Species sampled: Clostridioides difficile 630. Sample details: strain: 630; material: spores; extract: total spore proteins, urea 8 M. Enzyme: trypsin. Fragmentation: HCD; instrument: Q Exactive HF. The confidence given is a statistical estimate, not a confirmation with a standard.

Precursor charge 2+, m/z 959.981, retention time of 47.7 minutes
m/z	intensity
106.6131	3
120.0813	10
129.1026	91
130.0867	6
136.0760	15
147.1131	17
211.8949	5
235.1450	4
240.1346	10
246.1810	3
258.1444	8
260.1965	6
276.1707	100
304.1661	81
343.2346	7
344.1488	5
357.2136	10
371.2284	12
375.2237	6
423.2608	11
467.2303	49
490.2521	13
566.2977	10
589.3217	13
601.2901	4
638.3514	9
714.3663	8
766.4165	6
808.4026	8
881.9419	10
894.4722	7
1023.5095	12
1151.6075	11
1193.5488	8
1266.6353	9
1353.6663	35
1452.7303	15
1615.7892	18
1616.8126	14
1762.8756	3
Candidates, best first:
- [Carbamidomethyl]-VFYVSDKEQQSQYIK [0.90]
Calculated monoisotopic mass: 1917.9472 Da
Intensity explained: 83%
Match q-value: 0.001
Neutral mass: 1917.947 Da
Fragment matches:
106.6131	3	unknown
120.0813	10	immonium F
129.1026	91	a1+
130.0867	6	y1-NH3+
136.0760	15	immonium Y
147.1131	17	y1+
211.8949	5	unknown
235.1450	4	unknown
240.1346	10	internal KE-H2O
246.1810	3	unknown
258.1444	8	internal KE
260.1965	6	y2+
276.1707	100	a2+
304.1661	81	b2+
343.2346	7	unknown
344.1488	5	unknown
357.2136	10	unknown
371.2284	12	unknown
375.2237	6	unknown
423.2608	11	y3+
467.2303	49	b3+
490.2521	13	unknown
566.2977	10	b4+
589.3217	13	unknown
601.2901	4	unknown
638.3514	9	y5+
714.3663	8	unknown
766.4165	6	y6+
808.4026	8	y13++
881.9419	10	y14++
894.4722	7	y7+
1023.5095	12	y8+
1151.6075	11	y9+
1193.5488	8	unknown
1266.6353	9	y10+
1353.6663	35	y11+
1452.7303	15	y12+
1615.7892	18	y13+
1616.8126	14	unknown
1762.8756	3	y14+